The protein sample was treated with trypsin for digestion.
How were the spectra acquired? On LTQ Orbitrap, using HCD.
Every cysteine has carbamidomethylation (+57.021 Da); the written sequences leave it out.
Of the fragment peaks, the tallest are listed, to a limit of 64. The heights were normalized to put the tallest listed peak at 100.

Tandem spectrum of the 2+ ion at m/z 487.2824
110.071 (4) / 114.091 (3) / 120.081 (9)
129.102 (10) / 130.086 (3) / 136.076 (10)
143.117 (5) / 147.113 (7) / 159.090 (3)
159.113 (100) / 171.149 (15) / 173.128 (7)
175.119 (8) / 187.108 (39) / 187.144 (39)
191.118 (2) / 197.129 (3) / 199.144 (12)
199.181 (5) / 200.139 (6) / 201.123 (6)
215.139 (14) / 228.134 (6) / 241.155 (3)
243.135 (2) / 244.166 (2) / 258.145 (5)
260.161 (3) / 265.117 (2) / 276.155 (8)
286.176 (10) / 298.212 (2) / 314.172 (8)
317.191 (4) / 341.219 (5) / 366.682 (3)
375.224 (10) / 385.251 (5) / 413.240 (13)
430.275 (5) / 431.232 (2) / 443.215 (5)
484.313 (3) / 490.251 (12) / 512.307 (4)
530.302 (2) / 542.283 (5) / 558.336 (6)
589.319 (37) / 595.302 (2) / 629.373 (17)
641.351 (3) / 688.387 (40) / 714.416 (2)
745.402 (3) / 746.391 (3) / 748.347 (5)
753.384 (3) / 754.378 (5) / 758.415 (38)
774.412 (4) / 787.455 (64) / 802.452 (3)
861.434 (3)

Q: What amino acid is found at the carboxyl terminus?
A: K (lysine).

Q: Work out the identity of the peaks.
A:
| m/z | ion |
|---|---|
| 147.113 | y1 |
| 276.155 | y2 |
| 375.224 | y3 |
| 490.251 | y4 |
| 589.319 | y5 |
| 688.387 | y6 |
| 787.455 | y7 |
| 187.108 | b2 |
| 286.176 | b3 |
| 484.313 | b5 |
| 129.102 | y1-H2O |
| 130.086 | y1-NH3 |
| 258.145 | y2-H2O |
| 159.113 | a2 |
| 171.149 | internal-VV-CO |
| 199.144 | internal-VV |
| 298.212 | internal-VVV |
| 314.172 | internal-VVD |
| 413.240 | internal-VVVD |
| 443.215 | internal-VDVE |

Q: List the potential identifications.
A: SVVVVDVEK - 99%